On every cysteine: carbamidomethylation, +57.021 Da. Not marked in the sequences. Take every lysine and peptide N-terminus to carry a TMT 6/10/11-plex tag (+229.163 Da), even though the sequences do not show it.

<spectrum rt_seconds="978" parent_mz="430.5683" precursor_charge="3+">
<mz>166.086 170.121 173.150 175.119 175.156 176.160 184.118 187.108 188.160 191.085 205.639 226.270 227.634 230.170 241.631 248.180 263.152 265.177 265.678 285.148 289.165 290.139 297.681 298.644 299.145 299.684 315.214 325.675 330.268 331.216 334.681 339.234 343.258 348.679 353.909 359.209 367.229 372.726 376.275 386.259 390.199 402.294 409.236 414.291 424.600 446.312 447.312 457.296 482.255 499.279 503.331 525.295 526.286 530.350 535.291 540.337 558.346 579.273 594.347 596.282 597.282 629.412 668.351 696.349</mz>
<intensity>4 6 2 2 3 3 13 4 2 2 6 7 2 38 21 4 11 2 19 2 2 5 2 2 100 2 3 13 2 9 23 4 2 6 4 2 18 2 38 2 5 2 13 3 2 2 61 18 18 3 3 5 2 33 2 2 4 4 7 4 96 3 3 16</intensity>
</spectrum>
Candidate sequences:
1) HDDVM[+15.9949]AK	firm
Modified residues: oxidation on M5
Molecular formula: C49[13C]8H94N12[15N]2O17S
Error: -1.6 ppm
Share of listed intensity explained: 73%
Organism: Homo sapiens
Precursor neutral mass: 1288.683 Da
Order not shown by the fragments: none
Assigned peaks:
* 184.12 = b1++
* 230.17 = cleaved tag
* 241.63 = b2++
* 265.68 = y3-CH4SO++
* 289.17 = y3-NH3++
* 290.14 = b3-H2O++
* 297.68 = y3++
* 299.15 = b3++
* 339.23 = a1+
* 348.68 = b4++
* 367.23 = b1+
* 376.28 = y1+
* 409.24 = prec-CH4SO+++
* 447.31 = y2+
* 482.26 = b2+
* 530.35 = y3-CH4SO+
* 579.27 = b3-H2O+
* 594.35 = y3+
* 597.28 = b3+
* 668.35 = a4+
* 696.35 = b4+

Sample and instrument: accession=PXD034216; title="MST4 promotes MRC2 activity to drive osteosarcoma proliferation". Species: Homo sapiens. Sample conditions: strain: SaOS-2; material: osteosarcoma cells; tmt mix: MST4 overexpression and empty vector control, three replicates each. The protease here was trypsin. Instrument: Orbitrap Fusion (fragmentation by HCD).